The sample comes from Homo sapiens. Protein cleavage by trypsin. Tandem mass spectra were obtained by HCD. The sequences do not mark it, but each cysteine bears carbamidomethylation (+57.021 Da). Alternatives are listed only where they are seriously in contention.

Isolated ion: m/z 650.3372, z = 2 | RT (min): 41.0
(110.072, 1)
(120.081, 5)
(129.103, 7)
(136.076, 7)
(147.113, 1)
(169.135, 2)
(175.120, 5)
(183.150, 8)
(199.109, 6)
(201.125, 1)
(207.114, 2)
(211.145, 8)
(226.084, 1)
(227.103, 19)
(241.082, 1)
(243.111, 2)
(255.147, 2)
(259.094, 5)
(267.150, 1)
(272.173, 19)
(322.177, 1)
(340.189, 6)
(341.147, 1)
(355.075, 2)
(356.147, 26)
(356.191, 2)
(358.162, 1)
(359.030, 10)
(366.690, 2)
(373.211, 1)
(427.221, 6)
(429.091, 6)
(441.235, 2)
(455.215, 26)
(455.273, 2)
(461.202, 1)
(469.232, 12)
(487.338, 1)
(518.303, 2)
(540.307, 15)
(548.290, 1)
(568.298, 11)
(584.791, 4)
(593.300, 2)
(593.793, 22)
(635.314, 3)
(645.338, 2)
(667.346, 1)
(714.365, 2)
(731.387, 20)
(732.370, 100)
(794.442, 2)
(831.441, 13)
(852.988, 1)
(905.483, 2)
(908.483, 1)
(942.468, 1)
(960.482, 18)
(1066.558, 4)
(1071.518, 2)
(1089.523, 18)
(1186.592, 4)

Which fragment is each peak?
  175.120 y1 +R
  272.173 y2 +P
  548.290 y4 +FQ(deam)
  635.314 y5 +S
  732.370 y6 +P
  366.690 y6^2
  831.441 y7 +V
  960.482 y8 +E
  1089.523 y9 +E
  593.793 y10^2 +P
  211.145 b2 +LP
  340.189 b3 +E
  469.232 b4 +E
  568.298 b5 +V
  255.147 y2-17
  714.365 y6-18
  942.468 y8-18
  1071.518 y9-18
  584.791 y10-18^2
  322.177 b3-18
  183.150 a2
  441.235 a4
  540.307 a5
  199.109 internal PE-28
  227.103 internal PE
  241.082 internal EE-18
  259.094 internal EE
  356.147 internal PEE
  358.162 internal EEV
  455.215 internal PEEV
  461.202 internal PSFQ(deam)
  120.081 Imm-F

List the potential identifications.
LPEEVPSFQ(deam)PR, secure, 99%

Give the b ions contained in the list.
b2, b3, b4 and b5.

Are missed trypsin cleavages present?
Zero.